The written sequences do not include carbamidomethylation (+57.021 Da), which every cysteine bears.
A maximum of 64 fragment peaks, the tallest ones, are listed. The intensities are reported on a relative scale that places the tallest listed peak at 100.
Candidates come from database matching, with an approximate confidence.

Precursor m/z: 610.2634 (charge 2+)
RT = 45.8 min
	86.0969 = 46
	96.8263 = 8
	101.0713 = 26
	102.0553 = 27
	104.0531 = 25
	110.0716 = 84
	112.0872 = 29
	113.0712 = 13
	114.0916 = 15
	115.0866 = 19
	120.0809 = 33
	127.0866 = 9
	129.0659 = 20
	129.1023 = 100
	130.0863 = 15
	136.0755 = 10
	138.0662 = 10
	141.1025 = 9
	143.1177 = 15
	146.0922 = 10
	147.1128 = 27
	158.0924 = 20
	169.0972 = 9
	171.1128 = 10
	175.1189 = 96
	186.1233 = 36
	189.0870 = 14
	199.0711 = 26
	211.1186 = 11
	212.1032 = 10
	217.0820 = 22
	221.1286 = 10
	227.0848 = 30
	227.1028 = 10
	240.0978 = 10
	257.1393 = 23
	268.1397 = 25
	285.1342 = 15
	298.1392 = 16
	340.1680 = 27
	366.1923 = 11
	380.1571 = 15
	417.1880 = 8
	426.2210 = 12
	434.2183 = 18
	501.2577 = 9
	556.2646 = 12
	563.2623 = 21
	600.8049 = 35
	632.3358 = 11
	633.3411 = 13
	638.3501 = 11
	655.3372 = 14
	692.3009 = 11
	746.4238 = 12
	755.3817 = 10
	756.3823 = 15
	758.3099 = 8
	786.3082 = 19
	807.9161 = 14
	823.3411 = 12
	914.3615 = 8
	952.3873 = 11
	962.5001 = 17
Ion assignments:
m/z 175.1189: y1 +R
m/z 434.2183: y3 +QM
m/z 563.2623: y4 +E
m/z 692.3009: y5 +E
m/z 823.3411: y6 +M
m/z 952.3873: y7 +E
m/z 268.1397: b2 +[-17.0265]-QR
m/z 786.3082: b6
m/z 914.3615: b7 +Q
m/z 158.0924: y1-NH3
m/z 417.1880: y3-NH3
m/z 380.1571: b3-NH3
m/z 758.3099: a6
m/z 101.0713: imm. Q
m/z 102.0553: imm. E
m/z 104.0531: imm. M
m/z 112.0872: imm. R-NH3
Candidate: [-17.0265]-QREMEEQMR
Reliability: very high
Modified residues: cyclisation to pyroglutamate on the N-terminus; Matched intensity: 29%; Cleavages seen: 7 of 8; Protein's organism: Homo sapiens; Order not fixed by the main ion series: Q1-R2

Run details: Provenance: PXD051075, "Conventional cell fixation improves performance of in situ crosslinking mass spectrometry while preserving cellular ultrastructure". Species listed for the study: Escherichia coli and Homo sapiens. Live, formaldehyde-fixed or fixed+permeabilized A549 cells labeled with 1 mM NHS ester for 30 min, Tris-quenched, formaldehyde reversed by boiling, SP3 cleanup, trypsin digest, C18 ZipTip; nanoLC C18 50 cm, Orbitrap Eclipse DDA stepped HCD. Sample details: strain: A549; material: cells; treatment: 4% formaldehyde fixation + 0.1% Triton X-100 permeabilization; dose: 1 mM labeling reagent; time: 30 min labeling; medium: Ham's F-12K with 10% FBS. The digestion used trypsin. MS2 spectra: HCD, acquired on Orbitrap Eclipse.